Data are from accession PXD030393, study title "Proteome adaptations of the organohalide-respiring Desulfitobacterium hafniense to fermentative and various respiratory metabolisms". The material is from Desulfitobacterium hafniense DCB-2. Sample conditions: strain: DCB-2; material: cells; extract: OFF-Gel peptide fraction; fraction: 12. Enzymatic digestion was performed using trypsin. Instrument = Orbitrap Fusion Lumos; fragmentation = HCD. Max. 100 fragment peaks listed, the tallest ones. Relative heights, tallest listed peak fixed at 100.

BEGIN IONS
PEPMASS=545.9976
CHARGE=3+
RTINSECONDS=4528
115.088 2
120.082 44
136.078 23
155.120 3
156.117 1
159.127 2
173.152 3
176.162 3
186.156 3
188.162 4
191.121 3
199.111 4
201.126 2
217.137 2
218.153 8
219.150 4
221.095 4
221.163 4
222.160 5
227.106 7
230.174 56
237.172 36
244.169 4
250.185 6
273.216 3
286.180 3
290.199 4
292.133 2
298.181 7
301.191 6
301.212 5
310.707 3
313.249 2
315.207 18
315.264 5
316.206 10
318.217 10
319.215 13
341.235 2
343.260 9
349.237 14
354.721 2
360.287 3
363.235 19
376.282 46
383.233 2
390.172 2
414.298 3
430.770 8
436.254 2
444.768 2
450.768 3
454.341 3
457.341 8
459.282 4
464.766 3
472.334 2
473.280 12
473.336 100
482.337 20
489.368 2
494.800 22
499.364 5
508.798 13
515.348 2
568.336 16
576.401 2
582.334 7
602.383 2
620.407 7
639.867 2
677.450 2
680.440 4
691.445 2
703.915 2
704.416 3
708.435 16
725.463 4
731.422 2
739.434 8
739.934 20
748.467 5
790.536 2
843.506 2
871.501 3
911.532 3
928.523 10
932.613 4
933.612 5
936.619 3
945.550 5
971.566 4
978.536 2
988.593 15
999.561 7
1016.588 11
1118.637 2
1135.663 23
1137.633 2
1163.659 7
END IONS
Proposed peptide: (+229.16)-IRPEYGAFPK(+229.16)
Est. probability: 99%
Elemental formula: C72[13C]8H124N16[15N]2O18 | Precursor error: +9.7 ppm | Protein match: NAD-dependent epimerase/dehydratase (Dhaf_4463, B8FVR4) | Protein positions: 251-260 | Taxon: Desulfitobacterium hafniense | Neutral mass: 1634.971 Da | Order not shown by the fragments: P3-E4
Labelled peaks: 120.082 = immonium F | 136.078 = immonium Y | 199.111 = internal PE-28 | 221.095 = internal YG | 227.106 = internal PE | 230.174 = cleaved tag | 237.172 = y2^2+ | 250.185 = b2^2+ | 290.199 = b3-17^2+ | 292.133 = internal YGA | 310.707 = y3^2+ | 315.264 = a1 | 343.260 = b1 | 354.721 = b4-17^2+ | 363.235 = b4^2+ | 376.282 = y1 | 390.172 = internal PEY | 436.254 = b5-17^2+ | 444.768 = b5^2+ | 464.766 = b6-17^2+ | 473.280 = b6^2+ | 473.336 = y2 | 482.337 = b2-17 | 499.364 = b2 | 508.798 = b7^2+ | 582.334 = b8^2+ | 620.407 = y3 | 691.445 = y4 | 708.435 = b4-17 | 725.463 = b4 | 748.467 = y5 | 871.501 = b5-17 | 911.532 = y6 | 928.523 = b6-17 | 945.550 = b6 | 988.593 = a7 | 999.561 = b7-17 | 1016.588 = b7 | 1135.663 = a8 | 1137.633 = y8 | 1163.659 = b8